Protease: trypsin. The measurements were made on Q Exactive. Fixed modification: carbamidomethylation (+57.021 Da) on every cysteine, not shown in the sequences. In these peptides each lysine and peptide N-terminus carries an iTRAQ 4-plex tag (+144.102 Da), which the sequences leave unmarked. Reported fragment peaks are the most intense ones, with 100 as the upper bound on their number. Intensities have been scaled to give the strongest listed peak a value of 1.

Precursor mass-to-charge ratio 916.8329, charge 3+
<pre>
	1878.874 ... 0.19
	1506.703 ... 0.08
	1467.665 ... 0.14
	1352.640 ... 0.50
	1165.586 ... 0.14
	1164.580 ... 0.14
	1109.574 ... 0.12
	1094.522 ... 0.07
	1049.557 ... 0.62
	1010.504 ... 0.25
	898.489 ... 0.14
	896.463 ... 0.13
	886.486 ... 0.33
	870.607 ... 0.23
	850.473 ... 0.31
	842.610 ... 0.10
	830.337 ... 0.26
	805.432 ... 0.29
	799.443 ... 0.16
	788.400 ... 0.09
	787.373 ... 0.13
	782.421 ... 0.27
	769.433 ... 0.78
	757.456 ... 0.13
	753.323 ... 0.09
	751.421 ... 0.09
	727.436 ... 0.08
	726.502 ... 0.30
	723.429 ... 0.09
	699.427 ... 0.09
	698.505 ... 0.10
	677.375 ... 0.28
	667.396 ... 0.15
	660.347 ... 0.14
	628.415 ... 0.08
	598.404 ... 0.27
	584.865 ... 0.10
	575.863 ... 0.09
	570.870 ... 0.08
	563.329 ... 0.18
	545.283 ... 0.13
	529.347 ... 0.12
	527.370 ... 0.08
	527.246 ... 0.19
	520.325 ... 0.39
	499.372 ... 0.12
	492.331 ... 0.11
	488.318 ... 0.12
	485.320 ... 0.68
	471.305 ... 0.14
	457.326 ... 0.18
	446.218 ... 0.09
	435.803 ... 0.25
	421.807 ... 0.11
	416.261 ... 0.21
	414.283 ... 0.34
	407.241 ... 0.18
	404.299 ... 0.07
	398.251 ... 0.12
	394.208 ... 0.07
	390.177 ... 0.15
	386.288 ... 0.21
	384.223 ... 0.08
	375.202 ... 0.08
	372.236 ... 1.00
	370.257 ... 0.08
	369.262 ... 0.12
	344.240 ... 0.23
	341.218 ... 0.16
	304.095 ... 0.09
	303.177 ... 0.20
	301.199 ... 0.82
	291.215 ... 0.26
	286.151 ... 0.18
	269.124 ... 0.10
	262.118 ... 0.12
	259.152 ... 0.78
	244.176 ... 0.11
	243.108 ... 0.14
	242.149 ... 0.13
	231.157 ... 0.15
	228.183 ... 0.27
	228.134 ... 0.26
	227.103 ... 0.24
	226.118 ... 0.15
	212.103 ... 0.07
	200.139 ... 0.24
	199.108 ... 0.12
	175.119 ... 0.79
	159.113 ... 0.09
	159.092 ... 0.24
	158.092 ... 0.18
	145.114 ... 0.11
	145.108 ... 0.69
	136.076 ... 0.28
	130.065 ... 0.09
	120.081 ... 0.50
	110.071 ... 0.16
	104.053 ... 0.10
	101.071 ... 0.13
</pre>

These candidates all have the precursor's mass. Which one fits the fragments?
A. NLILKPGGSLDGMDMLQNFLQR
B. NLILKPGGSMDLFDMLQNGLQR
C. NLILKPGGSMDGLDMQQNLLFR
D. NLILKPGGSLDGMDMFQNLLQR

A

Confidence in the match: very strong
Labelled peaks:
- 101.071: Imm-Q
- 104.053: Imm-M
- 120.081: Imm-F
- 145.108: cleaved tag
- 158.092: y1-NH3+
- 175.119: y1+
- 212.103: int PGG
- 231.157: a1+
- 242.149: int LQ
- 243.108: int QN
- 259.152: b1+
- 262.118: int NF
- 286.151: y2-NH3+
- 303.177: y2+
- 304.095: int DGM
- 344.240: a2+
- 370.257: int KP
- 372.236: b2+
- 375.202: int NFL
- 386.288: int LK
- 390.177: int QNF
- 398.251: y3-H2O+
- 416.261: y3+
- 435.803: b5++
- 457.326: a3+
- 485.320: b3+
- 499.372: int ILK
- 527.246: int PGGSLD
- 563.329: y4+
- 575.863: b9-H2O++
- 584.865: b9++
- 598.404: b4+
- 660.347: y5-NH3+
- 677.375: y5+
- 727.436: b12++
- 788.400: y6-NH3+
- 805.432: y6+
- 842.610: a5+
- 850.473: b14++
- 870.607: b5+
- 1049.557: y8+
- 1164.580: y9+
- 1165.586: y9+ isotope
- 1352.640: y11+
- 1467.665: y12+
- 1878.874: y17+